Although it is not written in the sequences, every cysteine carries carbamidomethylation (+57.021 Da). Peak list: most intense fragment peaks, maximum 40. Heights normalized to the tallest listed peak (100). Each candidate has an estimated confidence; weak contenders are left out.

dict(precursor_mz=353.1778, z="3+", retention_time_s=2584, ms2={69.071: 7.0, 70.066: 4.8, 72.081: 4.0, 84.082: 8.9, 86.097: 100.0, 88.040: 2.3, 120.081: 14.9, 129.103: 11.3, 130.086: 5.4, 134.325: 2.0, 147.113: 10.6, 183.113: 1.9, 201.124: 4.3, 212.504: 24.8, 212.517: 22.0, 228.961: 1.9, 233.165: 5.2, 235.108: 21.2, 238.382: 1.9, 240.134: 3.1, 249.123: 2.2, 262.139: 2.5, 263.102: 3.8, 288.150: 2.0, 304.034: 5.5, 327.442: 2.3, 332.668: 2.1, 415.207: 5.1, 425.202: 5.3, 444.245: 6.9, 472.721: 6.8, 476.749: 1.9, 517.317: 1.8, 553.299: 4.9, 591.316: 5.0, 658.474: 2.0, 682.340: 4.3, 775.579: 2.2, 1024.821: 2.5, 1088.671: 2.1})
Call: IDFEKYDK
Est. probability: 99%
Not ruled out: none found
Elemental formula: C49H72N10O16 | Error: -1.1 ppm | Backbone bonds with an ion: 7 of 7 | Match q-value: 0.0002 | Protein: Phosphomannomutase (CNAG_05351, J9VWB9) | Protein positions: 163-170 | Order taken from the database: none
Interpreted peaks: Imm-K-17 = 84.082; Imm-L/I = 86.097; Imm-D = 88.040; Imm-F = 120.081; y1-18 = 129.103; y1-17 = 130.086; y1 = 147.113; a2 = 201.124; internal DF-28 = 235.108; y2 = 262.139; internal DF = 263.102; y5-18^2+ = 332.668; y6^2+ = 415.207; y3 = 425.202; y7^2+ = 472.721; y4 = 553.299; y5 = 682.340

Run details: Organism: Cryptococcus neoformans VNI. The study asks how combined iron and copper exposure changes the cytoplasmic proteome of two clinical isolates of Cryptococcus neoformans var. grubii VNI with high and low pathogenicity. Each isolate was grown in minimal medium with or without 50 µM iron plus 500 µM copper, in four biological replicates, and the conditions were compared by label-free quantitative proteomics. The proteins underwent trypsin digestion. Mass spectrometer used: Q Exactive HF.